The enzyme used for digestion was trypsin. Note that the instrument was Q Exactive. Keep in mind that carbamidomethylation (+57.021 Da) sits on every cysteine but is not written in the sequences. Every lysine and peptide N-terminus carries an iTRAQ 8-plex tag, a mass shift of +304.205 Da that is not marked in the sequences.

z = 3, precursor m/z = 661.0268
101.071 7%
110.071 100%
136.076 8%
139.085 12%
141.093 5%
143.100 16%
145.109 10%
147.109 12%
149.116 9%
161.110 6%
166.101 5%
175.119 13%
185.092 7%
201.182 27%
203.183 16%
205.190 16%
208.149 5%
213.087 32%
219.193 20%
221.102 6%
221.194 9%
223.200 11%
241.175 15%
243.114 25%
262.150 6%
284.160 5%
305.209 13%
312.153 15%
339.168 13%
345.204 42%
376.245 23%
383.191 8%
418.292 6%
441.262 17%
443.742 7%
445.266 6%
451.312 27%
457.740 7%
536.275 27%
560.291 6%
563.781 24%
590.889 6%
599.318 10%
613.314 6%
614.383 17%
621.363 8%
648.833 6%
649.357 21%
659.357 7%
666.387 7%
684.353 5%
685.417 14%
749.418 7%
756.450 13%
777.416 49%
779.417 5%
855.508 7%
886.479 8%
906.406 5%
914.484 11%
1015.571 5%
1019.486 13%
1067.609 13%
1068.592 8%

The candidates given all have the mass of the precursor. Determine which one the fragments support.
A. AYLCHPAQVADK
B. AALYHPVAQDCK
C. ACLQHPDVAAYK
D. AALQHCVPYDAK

ACLQHPDVAAYK, labeled C. Count the b and y ions that match: 2 for A, 2 for B, 16 for C and 2 for D.

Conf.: almost certain, 99%
Matched peaks: 101.071 [imm(Q)], 110.071 [imm(H)], 136.076 [imm(Y)], 185.092 [int PD-CO], 213.087 [int PD], 305.209 [whole tag], 312.153 [int PDV], 376.245 [b1], 383.191 [int PDVA], 451.312 [y1], 457.740 [b5^2], 536.275 [b2], 563.781 [b7^2], 613.314 [b8^2], 614.383 [y2], 621.363 [a3], 648.833 [b9^2], 649.357 [b3], 684.353 [b10^2], 685.417 [y3], 749.418 [a4], 756.450 [y4], 777.416 [b4], 855.508 [y5], 886.479 [a5], 914.484 [b5], 1067.609 [y7]